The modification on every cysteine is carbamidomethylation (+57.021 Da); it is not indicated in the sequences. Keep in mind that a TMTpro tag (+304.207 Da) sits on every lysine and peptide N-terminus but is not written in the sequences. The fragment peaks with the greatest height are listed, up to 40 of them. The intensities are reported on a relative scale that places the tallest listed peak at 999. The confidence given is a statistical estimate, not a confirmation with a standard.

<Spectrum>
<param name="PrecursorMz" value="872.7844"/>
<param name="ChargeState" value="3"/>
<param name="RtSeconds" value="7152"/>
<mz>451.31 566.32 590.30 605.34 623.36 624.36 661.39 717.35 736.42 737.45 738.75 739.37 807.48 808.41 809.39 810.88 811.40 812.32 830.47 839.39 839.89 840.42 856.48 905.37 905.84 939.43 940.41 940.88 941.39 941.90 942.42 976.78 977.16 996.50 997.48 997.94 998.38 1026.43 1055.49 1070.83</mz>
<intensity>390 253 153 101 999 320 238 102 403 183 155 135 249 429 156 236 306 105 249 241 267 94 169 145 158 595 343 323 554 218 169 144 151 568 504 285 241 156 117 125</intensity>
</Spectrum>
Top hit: N(+0.98)GIAFMGPPSQAM(+15.99)WALGDK
Confidence in the match: 95%
Mods: deamidation on N1 and oxidation on M13
Theoretical neutral mass: 2615.3373 Da
Error: -2.3 ppm
Matched intensity: 67%
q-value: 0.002
Species: Homo sapiens
Order not fixed by the main ion series: N1-G2, P8-A12, M13-W14
Peak identities:
451.31,y1
566.32,y2
590.30,b3
605.34,y3-H2O
623.36,y3
624.36,y3 M+1
661.39,b4
736.42,y4
737.45,y4 M+1
738.75,b12²⁺
807.48,y5
808.41,b5
809.39,b5 M+1
811.40,y12²⁺
839.89,y13²⁺
905.37,b14²⁺ or y14²⁺
939.43,b6
940.41,b6 M+1
941.39,b15²⁺
996.50,b7
997.94,b16²⁺
1070.83,y17²⁺

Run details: The sample originates from Homo sapiens. Digestion: trypsin. Fragmentation was carried out by CID. The fragment scans are low resolution (about ±0.5 m/z).